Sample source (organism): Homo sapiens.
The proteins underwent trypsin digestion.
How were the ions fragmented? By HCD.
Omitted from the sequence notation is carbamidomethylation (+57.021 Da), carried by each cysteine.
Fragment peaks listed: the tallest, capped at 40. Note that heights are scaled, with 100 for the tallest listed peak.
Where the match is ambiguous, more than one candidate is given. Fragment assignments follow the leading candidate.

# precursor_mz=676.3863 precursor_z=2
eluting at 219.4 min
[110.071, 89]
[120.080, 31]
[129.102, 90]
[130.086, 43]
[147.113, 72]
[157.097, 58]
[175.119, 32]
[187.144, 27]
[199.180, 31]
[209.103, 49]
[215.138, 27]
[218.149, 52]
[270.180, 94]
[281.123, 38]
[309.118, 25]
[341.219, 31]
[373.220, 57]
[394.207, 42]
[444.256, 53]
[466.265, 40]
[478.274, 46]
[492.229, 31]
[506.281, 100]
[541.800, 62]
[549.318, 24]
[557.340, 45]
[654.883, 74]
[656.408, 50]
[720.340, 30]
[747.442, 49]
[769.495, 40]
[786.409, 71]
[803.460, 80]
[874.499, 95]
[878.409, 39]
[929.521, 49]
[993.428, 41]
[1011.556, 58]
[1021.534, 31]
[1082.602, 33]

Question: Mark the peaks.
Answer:
| m/z | ion |
|---|---|
| 147.113 | y1 |
| 218.149 | y2 |
| 803.460 | y8 |
| 874.499 | y9 |
| 1011.556 | y10 |
| 506.281 | y10(2+) |
| 1082.602 | y11 |
| 541.800 | y11(2+) |
| 157.097 | b1 |
| 270.180 | b2 |
| 341.219 | b3 |
| 478.274 | b4 |
| 549.318 | b5 |
| 1021.534 | b10 |
| 130.086 | y1-NH3 |
| 129.102 | a1 |
| 187.144 | internal LT-CO |
| 209.103 | internal AH |
| 215.138 | internal LT |
| 110.071 | H immonium |

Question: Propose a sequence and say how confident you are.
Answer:
#1 [Carbamyl]-LIAHAGSLTNLAK (confidence 99%)